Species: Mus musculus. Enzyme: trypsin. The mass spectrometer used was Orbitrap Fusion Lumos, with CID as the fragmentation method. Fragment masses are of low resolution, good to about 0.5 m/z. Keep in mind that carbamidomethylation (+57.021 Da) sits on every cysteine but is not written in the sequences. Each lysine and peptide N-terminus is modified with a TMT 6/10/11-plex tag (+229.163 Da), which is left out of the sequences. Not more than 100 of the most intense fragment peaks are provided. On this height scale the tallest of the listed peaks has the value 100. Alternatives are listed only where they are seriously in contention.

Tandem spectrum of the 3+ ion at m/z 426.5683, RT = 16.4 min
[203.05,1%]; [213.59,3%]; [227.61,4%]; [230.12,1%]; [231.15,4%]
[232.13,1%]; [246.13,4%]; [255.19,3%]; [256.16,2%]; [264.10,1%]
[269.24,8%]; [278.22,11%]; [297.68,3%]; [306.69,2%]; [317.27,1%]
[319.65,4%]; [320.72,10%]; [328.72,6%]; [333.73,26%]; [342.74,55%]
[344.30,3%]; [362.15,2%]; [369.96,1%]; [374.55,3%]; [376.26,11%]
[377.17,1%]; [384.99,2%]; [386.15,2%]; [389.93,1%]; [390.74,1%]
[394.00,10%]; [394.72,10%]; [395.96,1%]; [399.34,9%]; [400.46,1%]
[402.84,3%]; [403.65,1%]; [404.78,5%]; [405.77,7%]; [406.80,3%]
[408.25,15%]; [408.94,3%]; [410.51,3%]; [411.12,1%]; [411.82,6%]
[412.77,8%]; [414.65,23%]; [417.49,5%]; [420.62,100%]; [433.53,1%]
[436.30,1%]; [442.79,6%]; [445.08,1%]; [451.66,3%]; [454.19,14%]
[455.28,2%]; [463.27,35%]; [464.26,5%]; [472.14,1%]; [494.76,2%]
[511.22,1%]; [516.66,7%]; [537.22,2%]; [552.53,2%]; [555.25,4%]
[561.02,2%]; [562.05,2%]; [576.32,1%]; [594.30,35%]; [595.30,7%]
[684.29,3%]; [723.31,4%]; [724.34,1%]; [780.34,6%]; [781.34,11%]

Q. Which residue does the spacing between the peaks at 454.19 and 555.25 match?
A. The gap is 101.06, which matches threonine (T), residue mass 101.05.

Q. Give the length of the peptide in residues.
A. Length: 7 residues.

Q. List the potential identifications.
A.
1. SHTEMSK (confidence 99%)

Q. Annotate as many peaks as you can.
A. p-H2O+++ 420.62, b4++ 342.74, y2 463.27, y3 594.30, b4-H2O++ 333.73, b5++ 408.25, b2 454.19, y1 376.26, b3++ 278.22, b5-H2O++ 399.34, y5++ 412.77, y3 iso1 595.30, y2 iso1 464.26, y4 723.31, b3 555.25, b6++ 451.66, b4 684.29, y4++ 362.15, b2 iso1 455.28, y4 iso1 724.34, y1 iso1 377.17

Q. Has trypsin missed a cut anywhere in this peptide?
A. Zero missed sites.

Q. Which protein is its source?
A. Rho-associated protein kinase 1 (Rock1, P70335), residues 567 to 573.

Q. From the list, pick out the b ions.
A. b2, b3, b4, b5 and b6.